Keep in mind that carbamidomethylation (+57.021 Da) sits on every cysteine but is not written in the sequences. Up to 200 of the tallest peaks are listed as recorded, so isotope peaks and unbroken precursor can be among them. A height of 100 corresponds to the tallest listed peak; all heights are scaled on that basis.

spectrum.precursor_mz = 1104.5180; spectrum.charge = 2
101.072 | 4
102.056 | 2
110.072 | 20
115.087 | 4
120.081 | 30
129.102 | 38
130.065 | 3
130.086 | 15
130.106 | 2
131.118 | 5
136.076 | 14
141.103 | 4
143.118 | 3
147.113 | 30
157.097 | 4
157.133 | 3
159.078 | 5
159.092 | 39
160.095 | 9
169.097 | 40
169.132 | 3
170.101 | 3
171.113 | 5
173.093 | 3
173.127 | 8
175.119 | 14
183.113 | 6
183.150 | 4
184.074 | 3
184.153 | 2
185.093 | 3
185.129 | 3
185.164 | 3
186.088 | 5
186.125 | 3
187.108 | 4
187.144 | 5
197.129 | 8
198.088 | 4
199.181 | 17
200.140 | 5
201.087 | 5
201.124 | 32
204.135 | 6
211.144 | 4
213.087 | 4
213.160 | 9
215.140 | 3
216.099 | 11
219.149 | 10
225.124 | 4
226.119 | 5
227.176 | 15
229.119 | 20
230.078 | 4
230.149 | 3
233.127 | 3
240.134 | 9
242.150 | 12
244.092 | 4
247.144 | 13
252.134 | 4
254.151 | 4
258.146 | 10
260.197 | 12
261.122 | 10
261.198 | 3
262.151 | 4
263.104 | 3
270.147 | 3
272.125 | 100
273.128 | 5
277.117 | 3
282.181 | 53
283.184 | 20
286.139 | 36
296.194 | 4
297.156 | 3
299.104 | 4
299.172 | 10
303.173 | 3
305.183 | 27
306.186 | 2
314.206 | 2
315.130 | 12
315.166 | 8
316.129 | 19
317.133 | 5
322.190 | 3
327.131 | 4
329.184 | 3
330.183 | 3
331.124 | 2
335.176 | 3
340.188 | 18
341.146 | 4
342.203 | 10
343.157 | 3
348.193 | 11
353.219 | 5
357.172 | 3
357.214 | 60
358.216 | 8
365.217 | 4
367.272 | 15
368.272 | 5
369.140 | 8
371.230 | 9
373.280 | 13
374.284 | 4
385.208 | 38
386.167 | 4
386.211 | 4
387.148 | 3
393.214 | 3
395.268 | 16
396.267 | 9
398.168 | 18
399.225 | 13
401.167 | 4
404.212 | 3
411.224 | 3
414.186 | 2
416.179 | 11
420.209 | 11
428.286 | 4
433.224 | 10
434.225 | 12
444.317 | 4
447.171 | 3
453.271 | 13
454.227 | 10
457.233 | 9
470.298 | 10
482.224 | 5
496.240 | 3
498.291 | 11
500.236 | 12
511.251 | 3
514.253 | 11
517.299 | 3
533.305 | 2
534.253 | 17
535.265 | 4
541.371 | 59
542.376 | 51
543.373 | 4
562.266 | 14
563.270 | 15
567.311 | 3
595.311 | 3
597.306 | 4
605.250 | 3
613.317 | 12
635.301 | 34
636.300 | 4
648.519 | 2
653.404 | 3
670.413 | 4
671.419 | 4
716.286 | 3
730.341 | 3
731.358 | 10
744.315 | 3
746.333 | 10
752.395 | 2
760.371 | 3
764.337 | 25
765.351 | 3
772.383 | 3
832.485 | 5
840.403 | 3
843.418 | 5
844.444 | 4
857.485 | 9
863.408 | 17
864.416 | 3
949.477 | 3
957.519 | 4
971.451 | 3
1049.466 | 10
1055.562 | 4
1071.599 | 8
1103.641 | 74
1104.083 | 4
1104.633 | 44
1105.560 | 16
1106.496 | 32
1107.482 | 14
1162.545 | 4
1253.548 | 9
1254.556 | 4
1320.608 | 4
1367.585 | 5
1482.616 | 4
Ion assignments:
147.113,y1
305.183,y3
420.209,y4
534.253,y5
635.301,y6
764.337,y7
863.408,y8
1049.466,y10
1106.496,y11
1253.548,y12
1367.585,y13
1482.616,y14
157.097,b2
272.125,b3
385.208,b4
498.291,b5
613.317,b6
130.086,y1-NH3
230.149,y2-H2O
746.333,y7-H2O
595.311,b6-H2O
129.102,a2
357.214,a4
470.298,a5
244.092,int GGE
286.139,int GDL
331.124,int TND
342.203,int DLI
399.225,int GDLI
102.056,E immonium
120.081,F immonium
130.106,a2 M+1
273.128,b3 M+1
306.186,y3 M+1
358.216,a4 M+1
386.211,b4 M+1
636.300,y6 M+1
864.416,y8 M+1
1254.556,y12 M+1
Top hit: VGDLIDLDNFGGEVETNDGTK (99%)
Modified residues: none | Molecular formula: C93H146N24O38 | Theoretical neutral mass: 2207.0230 Da | Precursor error: -0.7 ppm | Share of listed intensity explained: 33% | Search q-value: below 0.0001 | Precursor neutral mass: 2207.021 Da | Order not fixed by the main ion series: V1-G2, G12-E13, G19-T20

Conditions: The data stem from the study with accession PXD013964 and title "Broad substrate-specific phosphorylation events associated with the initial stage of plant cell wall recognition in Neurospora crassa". Taxon: Neurospora crassa. Conditions of this sample: strain: FGSC 2489; genotype: wild type; medium: Vogel's salts, pre-grown on 2% sucrose; treatment: D-galacturonic acid + L-rhamnose; dose: 1 mM each; time: 2 minute. The protein sample was treated with trypsin for digestion. Instrument used: Q Exactive.